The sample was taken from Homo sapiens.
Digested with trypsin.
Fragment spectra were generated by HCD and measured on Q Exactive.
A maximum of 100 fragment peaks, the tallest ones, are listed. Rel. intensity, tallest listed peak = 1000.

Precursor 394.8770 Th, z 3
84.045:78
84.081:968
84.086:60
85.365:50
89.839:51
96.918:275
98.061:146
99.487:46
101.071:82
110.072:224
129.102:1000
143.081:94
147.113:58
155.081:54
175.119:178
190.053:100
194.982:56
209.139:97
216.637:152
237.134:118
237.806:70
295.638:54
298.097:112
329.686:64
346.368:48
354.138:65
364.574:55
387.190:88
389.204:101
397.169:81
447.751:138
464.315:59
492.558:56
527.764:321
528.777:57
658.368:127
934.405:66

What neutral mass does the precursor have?
From (m/z − 1.00728) × 3 we get 1181.609 Da.

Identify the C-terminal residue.
Arginine, written R.

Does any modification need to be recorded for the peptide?
Yes, this peptide has carbamidomethylation on C2.

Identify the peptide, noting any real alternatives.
{"KC(cam)HVPETRR": "99%"}

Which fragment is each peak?
175.119 = y1, 216.637 = y3++, 658.368 = y5, 329.686 = y5++, 447.751 = y7++, 527.764 = y8++, 389.204 = precursor-NH3+++, 397.169 = internal-C(cam)HV, 84.045 = immonium E-H2O, 84.081 = immonium K-NH3, 110.072 = immonium H

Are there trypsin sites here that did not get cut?
Count: 2. Location: after K1 and R8.

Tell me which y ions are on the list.
y1, y3, y5, y7 and y8.

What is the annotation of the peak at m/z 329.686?
What appears at m/z 329.686 is y5++, namely the last 5 residues (PETRR), charge 2+.